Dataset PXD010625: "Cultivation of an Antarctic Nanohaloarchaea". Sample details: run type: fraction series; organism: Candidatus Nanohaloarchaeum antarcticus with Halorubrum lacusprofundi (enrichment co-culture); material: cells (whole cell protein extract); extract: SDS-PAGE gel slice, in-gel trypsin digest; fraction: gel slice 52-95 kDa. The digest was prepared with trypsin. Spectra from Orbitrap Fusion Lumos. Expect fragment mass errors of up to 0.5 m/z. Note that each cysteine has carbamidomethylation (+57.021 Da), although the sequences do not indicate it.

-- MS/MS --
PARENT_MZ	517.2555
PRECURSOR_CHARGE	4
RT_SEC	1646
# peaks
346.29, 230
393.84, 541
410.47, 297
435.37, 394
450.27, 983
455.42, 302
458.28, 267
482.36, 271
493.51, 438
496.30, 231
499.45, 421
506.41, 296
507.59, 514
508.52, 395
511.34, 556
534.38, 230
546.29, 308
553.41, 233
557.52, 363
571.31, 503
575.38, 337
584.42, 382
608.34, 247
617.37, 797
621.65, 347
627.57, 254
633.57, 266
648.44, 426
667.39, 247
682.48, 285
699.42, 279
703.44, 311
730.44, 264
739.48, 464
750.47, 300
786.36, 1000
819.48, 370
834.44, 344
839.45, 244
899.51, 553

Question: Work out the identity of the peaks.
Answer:
346.29: y3 +GNR
699.42: y6 +DTH
786.36: y7 +S
899.51: y8 +I
557.52: y10²⁺ +TL
499.45: y14³⁺
627.57: y17³⁺ +DRL
458.28: b4
571.31: b5 +L
839.45: b8 +PNG
553.41: b5-H2O
584.42: y5 or b11²⁺

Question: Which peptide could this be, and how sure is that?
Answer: DADRLPNGNTLISDTHGNR - confident, 99%

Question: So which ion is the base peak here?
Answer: Ion y7 is the peak at m/z 786.36: the last 7 residues (SDTHGNR), charge 1+.